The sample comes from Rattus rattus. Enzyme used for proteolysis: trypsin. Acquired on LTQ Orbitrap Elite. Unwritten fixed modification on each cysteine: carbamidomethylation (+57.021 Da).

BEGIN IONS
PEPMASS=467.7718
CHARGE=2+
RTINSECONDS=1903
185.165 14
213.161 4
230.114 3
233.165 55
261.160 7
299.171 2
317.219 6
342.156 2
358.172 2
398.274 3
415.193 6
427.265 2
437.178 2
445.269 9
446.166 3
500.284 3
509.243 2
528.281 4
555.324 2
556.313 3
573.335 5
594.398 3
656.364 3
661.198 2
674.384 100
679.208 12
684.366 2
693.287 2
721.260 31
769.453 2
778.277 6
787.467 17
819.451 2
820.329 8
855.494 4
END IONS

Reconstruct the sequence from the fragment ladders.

The neutral mass calculated from the precursor m/z 467.7718 and charge 2+ is 933.529 Da.

The y-ion series, read from the C-terminus, with a start of 19.018 (water plus a proton):
y(n) 317.219: +298.201 = residues left unassigned
y(n) 573.335: +256.116 = tentatively Q + Q
y(n) 674.384: +101.049 = T
y(n) 787.467: +113.083 = L/I
Gap from the last y ion to MH+: 147.07 = F

These singly charged ions give only part of the sequence: FLT<256.116><298.201>. Each L may be isoleucine.

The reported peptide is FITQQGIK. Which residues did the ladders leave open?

256.116 = QQ (calculated 256.117)
298.201 = GIK (calculated 298.200)
Whole peptide: calculated 933.528 Da, measured 933.529.

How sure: 0.99
Assignments:
| m/z | ion |
|---|---|
| 230.114 | TQ internal |
| 233.165 | a2 |
| 261.160 | b2 |
| 299.171 | QGI internal |
| 317.219 | y3 |
| 358.172 | TQQ internal |
| 415.193 | TQQG internal |
| 427.265 | y4-H2O |
| 556.313 | y5-NH3 |
| 573.335 | y5 |
| 674.384 | y6 |
| 769.453 | y7-H2O |
| 787.467 | y7 |